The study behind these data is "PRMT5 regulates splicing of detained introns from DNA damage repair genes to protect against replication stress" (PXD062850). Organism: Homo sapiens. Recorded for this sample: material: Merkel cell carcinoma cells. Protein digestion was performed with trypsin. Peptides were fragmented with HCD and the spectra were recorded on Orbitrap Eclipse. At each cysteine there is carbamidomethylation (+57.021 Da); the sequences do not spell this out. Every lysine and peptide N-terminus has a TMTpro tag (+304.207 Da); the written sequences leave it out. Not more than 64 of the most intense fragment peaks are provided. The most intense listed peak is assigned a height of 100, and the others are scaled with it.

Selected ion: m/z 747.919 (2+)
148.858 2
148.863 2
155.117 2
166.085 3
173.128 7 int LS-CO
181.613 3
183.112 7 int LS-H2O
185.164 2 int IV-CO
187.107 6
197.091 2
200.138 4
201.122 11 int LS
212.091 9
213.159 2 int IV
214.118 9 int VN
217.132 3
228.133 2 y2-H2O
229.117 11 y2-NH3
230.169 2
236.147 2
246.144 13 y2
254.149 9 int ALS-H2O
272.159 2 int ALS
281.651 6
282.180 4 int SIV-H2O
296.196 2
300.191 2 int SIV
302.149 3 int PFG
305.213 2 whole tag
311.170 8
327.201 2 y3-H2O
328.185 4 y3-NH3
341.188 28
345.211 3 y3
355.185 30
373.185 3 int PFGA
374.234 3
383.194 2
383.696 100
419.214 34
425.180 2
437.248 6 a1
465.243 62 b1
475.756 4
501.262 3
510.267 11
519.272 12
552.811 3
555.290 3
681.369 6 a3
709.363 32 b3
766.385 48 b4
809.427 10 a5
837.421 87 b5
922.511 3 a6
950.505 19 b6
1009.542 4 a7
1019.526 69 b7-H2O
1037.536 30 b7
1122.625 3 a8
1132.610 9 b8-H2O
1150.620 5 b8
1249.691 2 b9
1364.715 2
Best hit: CPFGALSIVNL
Assignment confidence: confident
Other contenders: none close
Modifications: only the fixed ones
Calculated mass: 1493.8237 Da
Protein match: ATP-binding cassette sub-family E member 1 (ABCE1, P61221)
Species: Homo sapiens
Measured neutral mass: 1493.823 Da
Peptide ends: one end was not made by the enzyme
Order not shown by the fragments: P2-F3, N10-L11